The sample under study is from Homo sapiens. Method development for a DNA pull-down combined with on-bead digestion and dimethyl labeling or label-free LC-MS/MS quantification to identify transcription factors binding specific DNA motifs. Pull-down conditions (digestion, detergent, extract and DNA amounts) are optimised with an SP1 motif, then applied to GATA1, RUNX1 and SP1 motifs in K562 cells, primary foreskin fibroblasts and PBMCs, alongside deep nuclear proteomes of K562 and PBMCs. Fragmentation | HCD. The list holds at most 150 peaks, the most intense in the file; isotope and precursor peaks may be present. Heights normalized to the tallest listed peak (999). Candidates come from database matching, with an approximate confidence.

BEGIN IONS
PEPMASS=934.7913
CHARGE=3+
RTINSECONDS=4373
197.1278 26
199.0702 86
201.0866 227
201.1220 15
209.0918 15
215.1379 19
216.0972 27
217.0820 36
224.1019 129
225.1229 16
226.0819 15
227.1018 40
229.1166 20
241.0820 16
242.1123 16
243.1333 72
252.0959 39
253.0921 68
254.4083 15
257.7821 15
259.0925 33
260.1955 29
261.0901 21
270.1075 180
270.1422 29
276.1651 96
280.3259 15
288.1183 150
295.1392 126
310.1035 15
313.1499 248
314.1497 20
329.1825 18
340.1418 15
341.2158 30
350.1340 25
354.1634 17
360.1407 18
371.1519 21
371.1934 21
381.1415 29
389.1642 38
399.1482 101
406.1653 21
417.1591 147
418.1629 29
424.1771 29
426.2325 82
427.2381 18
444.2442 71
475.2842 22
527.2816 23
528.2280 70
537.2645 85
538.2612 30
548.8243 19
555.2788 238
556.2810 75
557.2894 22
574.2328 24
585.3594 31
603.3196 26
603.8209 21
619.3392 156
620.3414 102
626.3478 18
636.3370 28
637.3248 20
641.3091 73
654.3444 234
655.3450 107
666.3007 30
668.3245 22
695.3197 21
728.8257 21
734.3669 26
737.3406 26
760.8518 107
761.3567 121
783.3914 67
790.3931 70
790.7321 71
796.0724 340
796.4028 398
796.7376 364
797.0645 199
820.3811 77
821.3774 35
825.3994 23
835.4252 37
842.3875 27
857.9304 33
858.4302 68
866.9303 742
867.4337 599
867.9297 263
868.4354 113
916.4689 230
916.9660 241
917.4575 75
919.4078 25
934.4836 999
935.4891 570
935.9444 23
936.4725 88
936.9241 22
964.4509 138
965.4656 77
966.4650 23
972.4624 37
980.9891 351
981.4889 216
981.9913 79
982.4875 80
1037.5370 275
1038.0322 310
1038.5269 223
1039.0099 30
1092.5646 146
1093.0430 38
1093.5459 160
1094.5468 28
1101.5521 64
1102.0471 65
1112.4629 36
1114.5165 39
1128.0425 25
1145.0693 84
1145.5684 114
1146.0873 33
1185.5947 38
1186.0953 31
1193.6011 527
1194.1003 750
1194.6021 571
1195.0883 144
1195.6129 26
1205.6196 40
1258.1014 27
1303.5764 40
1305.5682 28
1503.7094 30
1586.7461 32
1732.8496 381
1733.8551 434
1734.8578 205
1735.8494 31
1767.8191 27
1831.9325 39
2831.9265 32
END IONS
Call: ESAEPSQLEVPATEEIKETDGSSQIK (confidence 99%)
PTMs: none
Molecular formula: C117H192N30O49
Calculated monoisotopic mass: 2801.3454 Da
Precursor mass error: +2.4 ppm
Share of listed intensity explained: 66%
Bond coverage: 17 of 25
Protein: General transcription factor II-I (GTF2I, P78347)
Location: 966-991
Organism: Homo sapiens
Observed mass: 2801.352 Da
Fragment assignments: 260.20 = y2 +IK, 475.28 = y4 +SQ, 619.34 = y6 +GS, 734.37 = y7 +D, 835.43 = y8 +T, 964.45 = y9 +E, 1092.56 = y10 +K, 1205.62 = y11 +I, 603.32 = y11^2, 1732.85 = y16, 866.93 = y16^2, 1831.93 = y17 +V, 916.47 = y17^2, 980.99 = y18^2 +E, 1037.54 = y19^2 +L, 1101.55 = y20^2 +Q, 1145.07 = y21^2 +S, 1193.60 = y22^2 +P, 1258.10 = y23^2 +E, 217.08 = b2 +ES, 288.12 = b3 +A, 417.16 = b4 +E, 842.39 = b8, 538.26 = y10-NH3^2, 857.93 = y16-H2O^2, 858.43 = y16-NH3^2, 972.46 = y18-NH3^2, 1093.04 = y20-NH3^2, 199.07 = b2-H2O, 270.11 = b3-H2O, 399.15 = b4-H2O, 389.16 = a4, 197.13 = VP internal, 201.09 = AE internal, 201.12 = EV-CO internal, 209.09 = EP-H2O internal, 215.14 = LE-CO internal, 216.10 = SQ internal, 225.12 = LE-H2O internal, 227.10 = EP internal, 229.12 = EV internal, 241.08 = EE-H2O internal, 243.13 = LE internal, 259.09 = EE internal, 270.14 = PAT internal, 295.14 = PSQ-H2O internal, 313.15 = PSQ internal, 329.18 = SQL internal, 360.14 = TEE internal, 371.19 = QLE internal, 426.23 = PSQL internal, 528.23 = PATEE internal, 555.28 = PSQLE internal, 641.31 = PATEEI internal, 654.34 = PSQLEV internal, 314.15 = PSQ internal isotope, 418.16 = b4 isotope, 427.24 = PSQL internal isotope, 556.28 = PSQLE internal isotope, 557.29 = PSQLE internal 2nd isotope, 603.82 = y11^2 isotope, 620.34 = y6 isotope, 655.35 = PSQLEV internal isotope, 867.43 = y16^2 isotope, 867.93 = y16^2 2nd isotope, 868.44 = y16^2 3rd isotope, 916.97 = y17^2 isotope, 981.49 = y18^2 isotope, 981.99 = y18^2 2nd isotope, 982.49 = y18^2 3rd isotope, 1038.03 = y19^2 isotope, 1038.53 = y19^2 2nd isotope, 1102.05 = y20^2 isotope, 1145.57 = y21^2 isotope, 1194.10 = y22^2 isotope, 1194.60 = y22^2 2nd isotope, 1733.86 = y16 isotope, 1734.86 = y16 2nd isotope, 1735.85 = y16 3rd isotope